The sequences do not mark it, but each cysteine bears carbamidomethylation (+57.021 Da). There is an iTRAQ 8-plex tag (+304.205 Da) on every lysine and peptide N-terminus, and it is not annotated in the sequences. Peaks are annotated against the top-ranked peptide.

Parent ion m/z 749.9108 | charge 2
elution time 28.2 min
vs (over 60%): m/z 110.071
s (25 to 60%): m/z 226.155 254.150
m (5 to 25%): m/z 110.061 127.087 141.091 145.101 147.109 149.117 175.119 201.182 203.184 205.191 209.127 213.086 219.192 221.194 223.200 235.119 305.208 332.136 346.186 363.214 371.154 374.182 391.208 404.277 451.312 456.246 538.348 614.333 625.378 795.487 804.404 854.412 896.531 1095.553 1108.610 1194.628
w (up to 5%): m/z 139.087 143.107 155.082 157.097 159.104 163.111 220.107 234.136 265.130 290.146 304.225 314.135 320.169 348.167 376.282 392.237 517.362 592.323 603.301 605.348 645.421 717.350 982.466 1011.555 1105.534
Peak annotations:
  175.119 y1
  290.146 y2
  603.301 y5
  717.350 y6
  854.412 y7
  982.466 y8
  1095.553 y9
  404.277 b1
  517.362 b2
  645.421 b3
  896.531 b5
  605.348 b8++
  376.282 a1
  110.071 imm(H)
Sequence: VIQHNALEDR
Match probability: 99%
Modified residues: only the fixed ones
Elemental formula: C57[13C]7H107N20[15N]O20
Theoretical neutral mass: 1497.8206 Da
Intensity explained: 29%
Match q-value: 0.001
Measured neutral mass: 1497.807 Da

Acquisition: Material from Capra hircus was analysed. Experimental condition: strain: Anhui white goat; material: ovary; itraq mix: prepubertal and pubertal ovaries. Peptides were produced with trypsin as the protease. For these measurements the instrument was Q Exactive HF.